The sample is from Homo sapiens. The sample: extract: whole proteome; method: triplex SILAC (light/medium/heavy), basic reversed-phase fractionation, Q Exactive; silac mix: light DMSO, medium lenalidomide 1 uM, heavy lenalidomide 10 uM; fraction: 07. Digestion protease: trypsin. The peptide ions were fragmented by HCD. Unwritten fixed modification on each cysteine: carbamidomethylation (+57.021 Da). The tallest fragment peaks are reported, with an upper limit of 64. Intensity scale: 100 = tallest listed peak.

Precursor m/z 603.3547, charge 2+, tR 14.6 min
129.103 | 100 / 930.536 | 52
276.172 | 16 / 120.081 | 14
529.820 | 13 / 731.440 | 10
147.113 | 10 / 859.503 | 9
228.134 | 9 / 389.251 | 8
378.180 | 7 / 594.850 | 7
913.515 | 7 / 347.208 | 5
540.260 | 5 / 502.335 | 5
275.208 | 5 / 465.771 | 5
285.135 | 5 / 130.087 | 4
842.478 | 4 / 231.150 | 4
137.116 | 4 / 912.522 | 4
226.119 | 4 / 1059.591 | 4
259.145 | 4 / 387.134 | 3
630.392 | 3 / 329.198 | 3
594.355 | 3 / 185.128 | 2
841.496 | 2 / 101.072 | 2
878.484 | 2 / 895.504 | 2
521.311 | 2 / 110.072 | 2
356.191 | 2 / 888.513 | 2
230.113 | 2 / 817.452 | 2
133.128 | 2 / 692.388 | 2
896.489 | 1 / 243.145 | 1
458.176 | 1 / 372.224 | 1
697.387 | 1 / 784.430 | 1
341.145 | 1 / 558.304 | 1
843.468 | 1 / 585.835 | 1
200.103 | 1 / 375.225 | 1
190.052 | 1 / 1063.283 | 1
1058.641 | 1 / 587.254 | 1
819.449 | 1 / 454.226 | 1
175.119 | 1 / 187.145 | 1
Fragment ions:
147.113: y1 +K
275.208: y2 +K
389.251: y3 +N
502.335: y4 +L
630.392: y5 +Q
731.440: y6 +T
859.503: y7 +Q
930.536: y8 +A
465.771: y8++
1058.641: y9 +K
529.820: y9++
276.172: b2 +FK
347.208: b3 +A
817.452: b7
1059.591: b9 +NK
129.103: y1-H2O
130.087: y1-NH3
372.224: y3-NH3
841.496: y7-H2O
842.478: y7-NH3
912.522: y8-H2O
913.515: y8-NH3
521.311: y9-NH3++
259.145: b2-NH3
329.198: b3-H2O
558.304: b5-H2O
200.103: internal AQ
228.134: internal LN
230.113: internal QT
243.145: internal NK
356.191: internal QLN
101.072: imm Q
120.081: imm F
Leading candidate: FKAQTQLNKK (confidence 0.99)
Mods: none | Elemental formula: C54H92N16O15 | Monoisotopic mass: 1204.6928 Da | Matched intensity: 81% | Protein: DNA topoisomerase 2-beta (TOP2B, Q02880) | Precursor neutral mass: 1204.695 Da | Residues whose order the peaks leave open: none